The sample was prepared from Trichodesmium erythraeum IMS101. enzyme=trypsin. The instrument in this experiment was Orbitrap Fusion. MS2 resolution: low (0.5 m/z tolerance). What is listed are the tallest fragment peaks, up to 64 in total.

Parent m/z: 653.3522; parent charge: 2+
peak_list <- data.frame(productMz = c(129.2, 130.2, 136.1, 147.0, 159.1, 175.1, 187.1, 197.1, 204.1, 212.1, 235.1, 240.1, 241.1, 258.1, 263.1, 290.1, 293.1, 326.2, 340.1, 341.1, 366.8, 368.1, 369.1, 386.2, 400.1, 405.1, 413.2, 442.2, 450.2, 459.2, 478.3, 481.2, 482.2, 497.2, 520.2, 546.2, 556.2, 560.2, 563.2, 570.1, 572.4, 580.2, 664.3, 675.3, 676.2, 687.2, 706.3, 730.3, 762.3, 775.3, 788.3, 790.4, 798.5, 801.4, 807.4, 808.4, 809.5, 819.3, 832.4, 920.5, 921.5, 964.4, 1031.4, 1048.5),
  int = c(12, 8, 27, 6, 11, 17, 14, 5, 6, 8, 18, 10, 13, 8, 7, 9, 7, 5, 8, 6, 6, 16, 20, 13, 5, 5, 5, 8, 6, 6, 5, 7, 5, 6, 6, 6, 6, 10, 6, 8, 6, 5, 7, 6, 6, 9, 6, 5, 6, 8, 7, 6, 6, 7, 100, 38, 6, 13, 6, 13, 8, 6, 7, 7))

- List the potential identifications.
    QEQIPFLFQR | very high

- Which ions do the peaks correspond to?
  * 807.4 = y6
* 808.4 = y6 isotope
* 369.1 = b3-NH3
* 175.1 = y1
* 368.1 = b3-H2O
* 386.2 = b3
* 241.1 = b2-NH3
* 920.5 = y7
* 240.1 = b2-H2O
* 258.1 = b2
* 921.5 = y7 isotope
* 1048.5 = y8
* 481.2 = b4-H2O
* 450.2 = y3
* 790.4 = y6-NH3
* 563.2 = y4
* 546.2 = y4-NH3

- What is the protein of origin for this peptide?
  histidine kinase (Tery_3155, Q10ZP1), residues 695 to 704.

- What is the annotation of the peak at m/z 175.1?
  m/z 175.1 represents y1, namely the last residue (R), charge 1+.

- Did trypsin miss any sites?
  No, none.